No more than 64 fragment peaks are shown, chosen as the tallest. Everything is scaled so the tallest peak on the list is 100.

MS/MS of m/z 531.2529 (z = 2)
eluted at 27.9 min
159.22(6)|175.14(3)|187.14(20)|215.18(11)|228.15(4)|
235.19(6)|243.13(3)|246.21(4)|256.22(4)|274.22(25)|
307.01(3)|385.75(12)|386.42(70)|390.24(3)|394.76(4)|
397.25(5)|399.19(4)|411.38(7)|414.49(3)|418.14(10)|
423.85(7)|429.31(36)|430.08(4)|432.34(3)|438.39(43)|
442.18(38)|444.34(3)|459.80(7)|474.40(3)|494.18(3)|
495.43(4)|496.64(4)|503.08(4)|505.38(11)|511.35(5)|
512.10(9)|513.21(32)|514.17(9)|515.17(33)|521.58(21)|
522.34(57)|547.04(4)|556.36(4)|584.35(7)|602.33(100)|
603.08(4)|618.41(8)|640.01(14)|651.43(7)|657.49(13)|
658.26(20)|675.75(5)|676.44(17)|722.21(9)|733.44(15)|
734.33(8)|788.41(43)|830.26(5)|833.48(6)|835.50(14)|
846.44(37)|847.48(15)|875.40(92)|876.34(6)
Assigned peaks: [(175.14, "y1+"), (386.42, "y4+"), (515.17, "y5+"), (602.33, "y6+"), (788.41, "y7+"), (394.76, "y7++"), (875.40, "y8+"), (438.39, "y8++"), (187.14, "b2+"), (274.22, "b3+"), (676.44, "b6+"), (830.26, "b8+"), (215.18, "y2-NH3+"), (584.35, "y6-H2O+"), (385.75, "y7-H2O++"), (256.22, "b3-H2O+"), (442.18, "b4-H2O+"), (658.26, "b6-H2O+"), (246.21, "a3+"), (432.34, "a4+"), (522.34, "precursor-H2O++"), (876.34, "y8+ iso1")]
Sequences that fit:
  SVSWSEPGGR (firm, 99%)
Formula: C45H68N14O16 | Matched intensity: 62% | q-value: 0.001 | Protein: Metabotropic glutamate receptor 1 (Grm1, P97772) | Position in protein: 892-901 | Residues the ladder does not order: S1-V2, P7-G8

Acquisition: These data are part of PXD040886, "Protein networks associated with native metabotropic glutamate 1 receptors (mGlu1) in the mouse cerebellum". The material is from Mus musculus. Conditions of this sample: material: cerebellum; treatment: immunoprecipitation with anti-mGlu1α antibody. Peptides were produced with trypsin as the protease. Mass spectrometer: LTQ Orbitrap. Fragmentation method: CID. The fragment scans are low resolution (about ±0.5 m/z).